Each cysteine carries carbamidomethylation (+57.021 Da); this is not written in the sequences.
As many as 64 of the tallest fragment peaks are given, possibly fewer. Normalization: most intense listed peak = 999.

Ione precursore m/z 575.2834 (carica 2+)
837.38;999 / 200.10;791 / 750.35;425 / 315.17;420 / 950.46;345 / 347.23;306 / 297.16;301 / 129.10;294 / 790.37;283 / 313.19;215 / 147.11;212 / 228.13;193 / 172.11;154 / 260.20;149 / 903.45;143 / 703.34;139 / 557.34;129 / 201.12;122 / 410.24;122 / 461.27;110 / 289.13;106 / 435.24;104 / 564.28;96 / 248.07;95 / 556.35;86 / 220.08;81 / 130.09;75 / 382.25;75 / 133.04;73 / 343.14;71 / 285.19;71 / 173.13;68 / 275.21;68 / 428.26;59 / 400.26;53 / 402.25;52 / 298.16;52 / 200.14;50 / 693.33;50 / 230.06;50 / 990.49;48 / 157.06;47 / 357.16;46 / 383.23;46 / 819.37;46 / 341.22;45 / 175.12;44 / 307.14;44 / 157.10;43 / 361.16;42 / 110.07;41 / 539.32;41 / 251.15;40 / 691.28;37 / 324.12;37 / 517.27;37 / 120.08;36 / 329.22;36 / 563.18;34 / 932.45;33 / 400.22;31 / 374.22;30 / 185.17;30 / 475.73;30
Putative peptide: [Carbamyl]-GVLSGEECKK (prob. 99%)
Molecular formula: C46H80N14O18S; Mass error: +2.3 ppm; Matched intensity: 54%; Bond coverage: 8 of 9; Organism: Homo sapiens
Ions assigned:
y1+	147.11
y2+	275.21
y3+	435.24
y4+	564.28
y5+	693.33
y6+	750.35
y7+	837.38
y8+	950.46
y8++	475.73
b2+	200.10
b3+	313.19
b4+	400.22
y1-H2O+	129.10
y1-NH3+	130.09
y7-H2O+	819.37
y8-H2O+	932.45
a2+	172.11
a3+	285.19
internal LS-CO	173.13
internal LS	201.12
internal CK	289.13
imm(C(cam))	133.04

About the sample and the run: Species sampled: Homo sapiens. Conditions of this sample: strain: HEK293T; material: cells; method: Q Exactive, data-dependent MS/MS. Enzymatic digestion was performed using trypsin. Method used for fragmentation: HCD.